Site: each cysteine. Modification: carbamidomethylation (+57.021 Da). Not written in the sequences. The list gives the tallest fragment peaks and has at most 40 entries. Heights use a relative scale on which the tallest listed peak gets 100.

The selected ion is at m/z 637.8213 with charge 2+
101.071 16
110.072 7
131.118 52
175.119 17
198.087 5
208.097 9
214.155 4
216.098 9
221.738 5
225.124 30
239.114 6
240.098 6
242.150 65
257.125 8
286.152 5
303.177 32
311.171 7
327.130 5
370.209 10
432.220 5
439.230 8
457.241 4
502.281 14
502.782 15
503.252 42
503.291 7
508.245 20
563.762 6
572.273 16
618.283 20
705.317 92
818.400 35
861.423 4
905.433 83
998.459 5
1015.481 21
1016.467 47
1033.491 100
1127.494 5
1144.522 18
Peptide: LQQSISDAEQR (confidence 99%)
Mods: none; Share of listed intensity explained: 82%; Bond coverage: 9 of 10; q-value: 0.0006; Taxon: Homo sapiens; Observed mass: 1273.628 Da; Specificity: one end was not made by the enzyme
Assigned peaks: {"1033.491": "y(9)", "705.317": "y(6)", "905.433": "y(8)", "242.150": "b(2)", "1016.467": "y(9)-NH3", "503.252": "y(4)", "818.400": "y(7)", "303.177": "y(2)", "225.124": "b(2)-NH3", "1015.481": "y(9)-H2O", "508.245": "y(9)-H2O++", "618.283": "y(5)", "1144.522": "y(10)-NH3", "175.119": "y(1)", "101.071": "Imm-Q", "572.273": "y(10)-H2O++", "370.209": "b(3)", "216.098": "int QS", "257.125": "int QQ", "439.230": "b(4)-H2O", "198.087": "int QS-H2O", "432.220": "y(3)", "286.152": "y(2)-NH3", "457.241": "b(4)", "214.155": "a(2)"}

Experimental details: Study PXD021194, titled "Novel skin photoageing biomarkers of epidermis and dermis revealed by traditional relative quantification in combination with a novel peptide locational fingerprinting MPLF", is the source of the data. organism=Homo sapiens. Recorded for this sample: material: skin epidermis. Enzymatic digestion was performed using trypsin. Spectra were recorded on Q Exactive using HCD fragmentation.